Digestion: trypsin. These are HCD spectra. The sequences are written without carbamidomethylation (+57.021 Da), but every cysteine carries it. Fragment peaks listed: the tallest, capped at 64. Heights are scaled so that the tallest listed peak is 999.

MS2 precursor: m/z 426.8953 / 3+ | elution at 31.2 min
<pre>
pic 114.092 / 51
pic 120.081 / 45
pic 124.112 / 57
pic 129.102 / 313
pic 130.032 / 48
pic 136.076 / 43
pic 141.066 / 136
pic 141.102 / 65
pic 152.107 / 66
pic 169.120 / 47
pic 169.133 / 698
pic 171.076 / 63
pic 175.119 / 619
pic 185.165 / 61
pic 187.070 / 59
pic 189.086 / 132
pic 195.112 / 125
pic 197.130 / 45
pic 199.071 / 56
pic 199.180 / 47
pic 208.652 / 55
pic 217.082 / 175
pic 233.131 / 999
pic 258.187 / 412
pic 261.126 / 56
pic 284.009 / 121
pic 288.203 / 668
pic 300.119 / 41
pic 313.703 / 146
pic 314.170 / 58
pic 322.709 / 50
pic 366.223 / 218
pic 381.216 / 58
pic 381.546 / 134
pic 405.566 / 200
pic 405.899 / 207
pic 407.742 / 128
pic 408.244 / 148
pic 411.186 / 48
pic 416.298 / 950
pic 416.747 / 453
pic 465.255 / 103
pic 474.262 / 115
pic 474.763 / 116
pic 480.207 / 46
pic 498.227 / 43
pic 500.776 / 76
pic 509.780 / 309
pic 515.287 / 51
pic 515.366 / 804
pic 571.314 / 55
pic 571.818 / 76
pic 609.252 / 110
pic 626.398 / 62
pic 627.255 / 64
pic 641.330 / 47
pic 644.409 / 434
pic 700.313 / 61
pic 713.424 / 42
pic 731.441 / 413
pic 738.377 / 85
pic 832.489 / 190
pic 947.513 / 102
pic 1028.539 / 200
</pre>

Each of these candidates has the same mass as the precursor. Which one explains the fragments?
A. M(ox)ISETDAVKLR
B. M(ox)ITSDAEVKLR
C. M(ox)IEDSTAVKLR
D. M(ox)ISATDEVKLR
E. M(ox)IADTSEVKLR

E - M(ox)IADTSEVKLR.

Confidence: 99%
Peak annotations: 171.076 int TS-H2O, 175.119 y(1), 187.070 int AD, 189.086 int TS, 197.130 b(2)-CH4SO, 199.071 int DT-H2O, 208.652 y(3)++, 217.082 int DT, 233.131 a(2), 258.187 y(4)++, 261.126 b(2), 288.203 y(2), 313.703 y(5)-H2O++, 322.709 y(5)++, 366.223 y(6)++, 407.742 y(7)-H2O++, 416.298 y(3), 416.747 y(7)++, 465.255 y(8)-H2O++, 474.262 y(8)++, 474.763 y(8)++ M+1, 500.776 y(9)-H2O++, 509.780 y(9)++, 515.366 y(4), 626.398 y(5)-H2O, 644.409 y(5), 700.313 b(7)-CH4SO, 713.424 y(6)-H2O, 731.441 y(6), 832.489 y(7), 947.513 y(8)